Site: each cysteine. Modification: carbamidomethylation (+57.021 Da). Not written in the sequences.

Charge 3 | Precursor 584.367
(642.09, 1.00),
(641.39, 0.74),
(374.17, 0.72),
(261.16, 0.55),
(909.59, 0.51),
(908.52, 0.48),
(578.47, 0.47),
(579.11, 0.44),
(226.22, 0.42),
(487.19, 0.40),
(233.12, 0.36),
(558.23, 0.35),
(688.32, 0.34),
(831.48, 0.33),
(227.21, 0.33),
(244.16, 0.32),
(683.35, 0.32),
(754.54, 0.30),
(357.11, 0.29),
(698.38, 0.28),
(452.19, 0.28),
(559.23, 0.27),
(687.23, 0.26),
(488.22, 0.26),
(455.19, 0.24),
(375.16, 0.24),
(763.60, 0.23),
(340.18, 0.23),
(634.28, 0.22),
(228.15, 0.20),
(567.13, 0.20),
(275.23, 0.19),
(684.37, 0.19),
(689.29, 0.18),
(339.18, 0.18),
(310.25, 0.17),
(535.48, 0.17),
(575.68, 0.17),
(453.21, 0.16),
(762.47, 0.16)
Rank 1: QDLIPYLPKPVLVKK 0.99
Modifications: none; Chemical formula: C85H143N19O20; Theoretical neutral mass: 1750.0757 Da; Matched intensity: 42%; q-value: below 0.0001; Protein match: Probable glycine dehydrogenase (decarboxylating) subunit 2 (gcvPB, P54377); Precursor neutral mass: 1750.079 Da; Residues the ladder does not order: Q1-D2, Y6-L7, P8-K9, P10-V11
Ions assigned:
244.16: y4^2+ or b2
275.23: y2
357.11: b3
374.17: y3
375.16: y3 13C
452.19: b4-18
455.19: y8^2+
487.19: y4
567.13: b5
578.47: prec-18^3+
641.39: y11^2+
683.35: y6
698.38: y12^2+
754.54: y13^2+
908.52: y8

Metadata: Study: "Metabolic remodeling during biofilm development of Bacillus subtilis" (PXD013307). Organism of origin: Bacillus subtilis subsp. subtilis NCIB 3610 = ATCC 6051 = DSM 10. Sample details: strain: NCIB 3610; material: pellicle biofilm cells; time: 32 h. Digestion: trypsin. Dissociation method: HCD. Fragment masses are of low resolution, good to about 0.5 m/z.